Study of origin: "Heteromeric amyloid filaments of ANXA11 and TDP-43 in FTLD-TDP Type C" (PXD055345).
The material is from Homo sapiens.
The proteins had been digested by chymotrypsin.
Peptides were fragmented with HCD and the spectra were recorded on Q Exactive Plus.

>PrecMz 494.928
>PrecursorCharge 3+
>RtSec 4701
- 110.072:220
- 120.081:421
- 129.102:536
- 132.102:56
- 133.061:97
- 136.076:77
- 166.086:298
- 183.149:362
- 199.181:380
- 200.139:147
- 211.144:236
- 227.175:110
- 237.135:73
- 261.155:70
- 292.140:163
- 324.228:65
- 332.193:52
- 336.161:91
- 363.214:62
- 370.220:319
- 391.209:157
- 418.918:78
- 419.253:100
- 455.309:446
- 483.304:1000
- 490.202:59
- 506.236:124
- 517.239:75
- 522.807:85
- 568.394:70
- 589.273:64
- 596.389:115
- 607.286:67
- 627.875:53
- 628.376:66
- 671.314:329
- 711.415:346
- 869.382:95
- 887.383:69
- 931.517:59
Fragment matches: 166.086 (y1+ +F); 517.239 (y4+ +HVD); 671.314 (y6+ +PG); 336.161 (y6++); 887.383 (y8+ +DT); 370.220 (b3+ +RVN); 483.304 (b4+ +L); 596.389 (b5+ +I); 711.415 (b6+ +D); 869.382 (y8-H2O+); 120.081 (b2-NH3++); 455.309 (a4+); 568.394 (a5+); 199.181 (int(LI-CO)); 227.175 (int(LI)); 237.135 (int(HV)); 292.140 (int(PGH)); 391.209 (int(PGHV)); 506.236 (int(PGHVD)); 110.072 (imm. H)
Proposed peptide: RVNLIDTPGHVDF
Confidence: near certain
Runners-up: n/a
Formula: C66H103N19O20; Calculated mass: 1481.7627 Da; Share of listed intensity explained: 67%; Bond coverage: 7 of 12; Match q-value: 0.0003; Protein match: Ribosome-releasing factor 2, mitochondrial (GFM2, Q969S9); Observed mass: 1481.762 Da